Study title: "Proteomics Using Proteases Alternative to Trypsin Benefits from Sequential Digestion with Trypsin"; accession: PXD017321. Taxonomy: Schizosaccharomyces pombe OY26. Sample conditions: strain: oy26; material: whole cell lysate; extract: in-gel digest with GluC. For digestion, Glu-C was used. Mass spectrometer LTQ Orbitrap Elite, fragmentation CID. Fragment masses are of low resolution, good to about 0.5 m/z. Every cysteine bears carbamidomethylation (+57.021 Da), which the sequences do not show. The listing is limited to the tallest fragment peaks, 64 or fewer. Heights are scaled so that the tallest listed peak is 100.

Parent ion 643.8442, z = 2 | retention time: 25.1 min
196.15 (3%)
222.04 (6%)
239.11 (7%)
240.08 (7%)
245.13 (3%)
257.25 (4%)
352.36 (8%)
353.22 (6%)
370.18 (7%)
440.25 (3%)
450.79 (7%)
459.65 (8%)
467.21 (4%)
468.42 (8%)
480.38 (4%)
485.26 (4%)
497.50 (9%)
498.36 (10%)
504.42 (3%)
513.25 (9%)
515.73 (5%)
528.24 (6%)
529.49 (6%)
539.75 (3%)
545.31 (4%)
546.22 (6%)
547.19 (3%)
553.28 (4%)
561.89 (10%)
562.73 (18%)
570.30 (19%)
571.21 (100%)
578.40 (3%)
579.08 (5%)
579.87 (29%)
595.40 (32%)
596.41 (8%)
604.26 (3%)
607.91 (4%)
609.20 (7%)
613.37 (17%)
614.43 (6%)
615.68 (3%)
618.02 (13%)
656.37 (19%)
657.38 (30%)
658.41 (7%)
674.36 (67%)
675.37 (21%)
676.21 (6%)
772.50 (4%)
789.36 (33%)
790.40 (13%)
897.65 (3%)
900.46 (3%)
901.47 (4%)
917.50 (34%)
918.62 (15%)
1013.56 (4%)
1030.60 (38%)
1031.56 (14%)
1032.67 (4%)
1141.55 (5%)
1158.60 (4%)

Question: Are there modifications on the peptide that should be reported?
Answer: No, none to report.

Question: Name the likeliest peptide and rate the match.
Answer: KQIKDQRGANE
Conf.: 99%
Not ruled out: none found

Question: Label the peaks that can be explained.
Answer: {"b2-H2O": 239.11, "b2-NH3": 240.08, "y2-NH3": 245.13, "b2": 257.25, "b3-H2O": 352.36, "b3": 370.18, "y8^2": 459.65, "b4-H2O": 480.38, "b4": 498.36, "b9^2": 513.25, "y5-H2O": 528.24, "y5": 546.22, "b10^2": 570.30, "y10^2": 579.87, "b5-H2O": 595.40, "b5": 613.37, "b5 iso1": 614.43, "y6-H2O": 656.37, "y6": 674.36, "y6 iso1": 675.37, "y7": 789.36, "y7 iso1": 790.40, "b7": 897.65, "y8-NH3": 900.46, "y8": 917.50, "y8 iso1": 918.62, "y9-NH3": 1013.56, "y9": 1030.60, "y9 iso1": 1031.56, "y10-NH3": 1141.55, "y10": 1158.60}

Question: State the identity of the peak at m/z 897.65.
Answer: What appears at m/z 897.65 is b7, namely the first 7 residues (KQIKDQR), charge 1+.